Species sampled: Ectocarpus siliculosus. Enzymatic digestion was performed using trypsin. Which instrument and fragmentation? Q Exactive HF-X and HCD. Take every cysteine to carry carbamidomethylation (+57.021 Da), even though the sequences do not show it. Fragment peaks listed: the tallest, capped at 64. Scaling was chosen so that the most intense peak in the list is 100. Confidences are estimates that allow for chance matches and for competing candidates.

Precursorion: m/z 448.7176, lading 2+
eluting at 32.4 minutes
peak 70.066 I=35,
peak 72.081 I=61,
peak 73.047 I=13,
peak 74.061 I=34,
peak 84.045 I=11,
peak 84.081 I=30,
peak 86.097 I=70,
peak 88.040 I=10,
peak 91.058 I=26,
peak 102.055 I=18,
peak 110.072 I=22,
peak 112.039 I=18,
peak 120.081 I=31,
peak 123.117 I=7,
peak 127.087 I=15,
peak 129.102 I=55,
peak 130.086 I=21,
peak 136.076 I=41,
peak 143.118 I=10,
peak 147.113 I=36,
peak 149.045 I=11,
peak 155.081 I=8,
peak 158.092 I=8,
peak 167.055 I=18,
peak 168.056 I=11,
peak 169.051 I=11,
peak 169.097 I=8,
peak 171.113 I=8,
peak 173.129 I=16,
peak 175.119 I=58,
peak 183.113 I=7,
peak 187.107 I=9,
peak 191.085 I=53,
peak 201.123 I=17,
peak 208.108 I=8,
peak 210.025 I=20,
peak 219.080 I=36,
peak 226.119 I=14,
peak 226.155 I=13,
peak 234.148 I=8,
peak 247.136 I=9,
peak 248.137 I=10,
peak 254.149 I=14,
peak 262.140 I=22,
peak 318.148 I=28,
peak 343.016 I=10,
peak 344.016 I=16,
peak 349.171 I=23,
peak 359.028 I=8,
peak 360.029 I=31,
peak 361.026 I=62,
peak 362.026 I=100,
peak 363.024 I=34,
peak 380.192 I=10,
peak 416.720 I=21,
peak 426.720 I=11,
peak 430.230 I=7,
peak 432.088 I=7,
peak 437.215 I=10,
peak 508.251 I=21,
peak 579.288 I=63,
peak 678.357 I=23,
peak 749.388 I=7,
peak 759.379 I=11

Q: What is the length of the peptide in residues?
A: The peptide is 8 residues long.

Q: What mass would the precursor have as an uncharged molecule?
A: (m/z − 1.00728) × 2 = 895.421 Da.

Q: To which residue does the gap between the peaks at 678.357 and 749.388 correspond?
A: The observed gap, 71.031, agrees with the residue mass of alanine (A), 71.037.

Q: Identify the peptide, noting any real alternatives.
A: M[Oxidation]AVAAFDR
Certainty: high, 99%

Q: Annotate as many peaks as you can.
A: 175.119: y(1) | 437.215: y(3) | 508.251: y(4) | 579.288: y(5) | 678.357: y(6) | 749.388: y(7) | 219.080: b(2) | 318.148: b(3) | 158.092: y(1)-NH3 | 155.081: b(2)-CH4SO | 254.149: b(3)-CH4SO | 191.085: a(2) | 416.720: prec-CH4SO 2+ | 72.081: imm V | 88.040: imm D | 120.081: imm F